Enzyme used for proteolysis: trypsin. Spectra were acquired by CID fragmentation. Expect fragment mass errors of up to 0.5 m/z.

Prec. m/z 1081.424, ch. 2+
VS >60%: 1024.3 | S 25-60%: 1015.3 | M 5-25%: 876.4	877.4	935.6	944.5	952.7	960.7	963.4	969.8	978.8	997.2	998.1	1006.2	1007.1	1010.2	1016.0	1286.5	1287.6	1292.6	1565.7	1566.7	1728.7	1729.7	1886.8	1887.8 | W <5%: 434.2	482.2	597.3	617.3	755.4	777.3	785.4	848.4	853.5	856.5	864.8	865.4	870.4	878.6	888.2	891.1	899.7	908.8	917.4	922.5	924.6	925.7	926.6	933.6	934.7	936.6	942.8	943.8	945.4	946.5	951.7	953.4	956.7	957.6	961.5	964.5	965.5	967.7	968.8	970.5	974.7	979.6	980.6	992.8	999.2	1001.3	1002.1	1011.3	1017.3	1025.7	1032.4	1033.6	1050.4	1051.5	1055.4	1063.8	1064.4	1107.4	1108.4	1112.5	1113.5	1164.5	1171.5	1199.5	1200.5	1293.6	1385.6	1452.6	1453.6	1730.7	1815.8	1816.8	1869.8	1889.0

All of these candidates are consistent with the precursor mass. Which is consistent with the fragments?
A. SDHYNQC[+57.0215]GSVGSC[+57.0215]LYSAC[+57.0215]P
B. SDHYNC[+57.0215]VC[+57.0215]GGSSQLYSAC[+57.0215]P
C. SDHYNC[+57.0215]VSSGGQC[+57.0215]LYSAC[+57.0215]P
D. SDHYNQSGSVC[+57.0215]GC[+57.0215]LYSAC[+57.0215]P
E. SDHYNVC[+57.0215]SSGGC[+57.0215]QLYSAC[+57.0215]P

It is C, SDHYNC[+57.0215]VSSGGQC[+57.0215]LYSAC[+57.0215]P. b and y ion matches: 18 for A, 18 for B, 27 for C, 15 for D and 23 for E.

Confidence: 99%
What each peak is: 1024.3 b18(2+), 1015.3 b18-18(2+), 876.4 b7, 1729.7 b15 iso1, 1728.7 b15, 1286.5 y12, 1566.7 b14 iso1, 1886.8 b17, 1565.7 b14, 877.4 b7 iso1, 963.4 b8, 1292.6 b12, 1287.6 y12 iso1, 1199.5 y11, 1293.6 b12 iso1, 1050.4 b9, 964.5 b8 iso1, 597.3 y5, 1032.4 b9-18, 1112.5 y10, 434.2 y4, 1200.5 y11 iso1, 1452.6 b13, 1869.8 b17-17, 1107.4 b10, 870.4 y7, 777.3 b6, 1051.5 b9 iso1, 1033.6 b9-18 iso1, 1113.5 y10 iso1, 1108.4 b10 iso1